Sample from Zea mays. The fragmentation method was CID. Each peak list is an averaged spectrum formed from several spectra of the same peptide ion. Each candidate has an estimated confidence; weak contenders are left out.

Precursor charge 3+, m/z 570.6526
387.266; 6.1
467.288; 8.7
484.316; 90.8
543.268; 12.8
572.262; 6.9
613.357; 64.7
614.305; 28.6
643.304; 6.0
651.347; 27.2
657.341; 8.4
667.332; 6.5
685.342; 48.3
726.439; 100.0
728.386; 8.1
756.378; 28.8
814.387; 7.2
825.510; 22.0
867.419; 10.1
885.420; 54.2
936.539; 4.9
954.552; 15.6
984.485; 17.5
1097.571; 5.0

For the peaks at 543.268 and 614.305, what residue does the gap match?
The distance between the peaks is 71.037, which fits the residue mass of alanine (A), 71.037.

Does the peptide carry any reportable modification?
No, none to report.

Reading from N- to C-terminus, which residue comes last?
That is arginine (R).

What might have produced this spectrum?
DKIDAAAAEVLEPLVR (0.99)

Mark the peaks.
387.266: y3, 467.288: y4-NH3, 484.316: y4, 543.268: b5, 613.357: y5, 614.305: b6, 657.341: a7, 667.332: b7-H2O, 685.342: b7, 726.439: y6, 728.386: a8, 756.378: b8, 825.510: y7, 885.420: b9, 936.539: y8-H2O, 954.552: y8, 984.485: b10, 1097.571: b11

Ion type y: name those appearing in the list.
y3, y4, y5, y6, y7 and y8.

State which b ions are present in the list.
b5, b6, b7, b8, b9, b10 and b11.